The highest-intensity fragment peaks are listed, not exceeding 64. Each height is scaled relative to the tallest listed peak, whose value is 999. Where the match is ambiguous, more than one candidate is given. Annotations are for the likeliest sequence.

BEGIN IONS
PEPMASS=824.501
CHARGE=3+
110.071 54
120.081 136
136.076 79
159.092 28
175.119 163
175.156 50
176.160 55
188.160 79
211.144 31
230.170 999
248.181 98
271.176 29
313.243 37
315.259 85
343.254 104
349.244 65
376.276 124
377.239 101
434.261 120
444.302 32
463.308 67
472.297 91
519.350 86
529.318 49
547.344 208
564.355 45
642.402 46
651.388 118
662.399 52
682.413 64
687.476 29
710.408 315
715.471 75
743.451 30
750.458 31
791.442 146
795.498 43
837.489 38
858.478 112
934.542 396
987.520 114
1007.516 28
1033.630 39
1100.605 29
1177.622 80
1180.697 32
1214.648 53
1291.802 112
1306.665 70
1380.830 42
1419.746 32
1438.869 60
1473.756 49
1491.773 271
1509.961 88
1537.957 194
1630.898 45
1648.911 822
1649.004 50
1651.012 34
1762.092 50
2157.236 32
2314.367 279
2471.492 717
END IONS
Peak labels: y1 +K(tmt) (376.276); y2 +S (463.308); y3 +T (564.355); y4 +S (651.388); y5 +V (750.458); y6 +S (837.489); y7 +P (934.542); y8 +K(tmt) (1291.802); y9 +F (1438.869); y11 +PL (1649.004); y12 +L (1762.092); b1 +(tmt)-F (377.239); b2 +G (434.261); b3 +L (547.344); b4 +Y (710.408); b7 +LPL (1033.630); b8 +F (1180.697); b9 +K(tmt) (1537.957); a1 (349.244); a3 (519.350); a4 (682.413); a9 (1509.961); prec (2471.492); internal PLFK(tmt) (715.471); Imm-F (120.081); Imm-Y (136.076); tag ion (230.170)
Proposed sequence: (tmt)-FGLYLPLFK(tmt)PSVSTSK(tmt), confident
Modifications: a TMT 6/10/11-plex tag on the N-terminus, a TMT 6/10/11-plex tag on K9 and a TMT 6/10/11-plex tag on K16 | Elemental formula: C111[13C]12H194N21[15N]3O28 | Monoisotopic mass: 2470.4808 Da | Protein: Electrogenic aspartate/glutamate antiporter SLC25A13, mitochondrial (SLC25A13, Q9UJS0) | Residues: 654-669

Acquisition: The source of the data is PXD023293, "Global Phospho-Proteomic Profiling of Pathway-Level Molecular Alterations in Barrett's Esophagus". The sample material stems from Homo sapiens. The sample: material: esophageal biopsy; multiplexed: Barrett's esophagus, paired adjacent normal and non-Barrett's control biopsies. Enzymatic digestion was performed using trypsin. The data come from Q Exactive HF-X. Peaks come from MaxQuant's processed lists, in which most multiply charged fragments are given as 1+.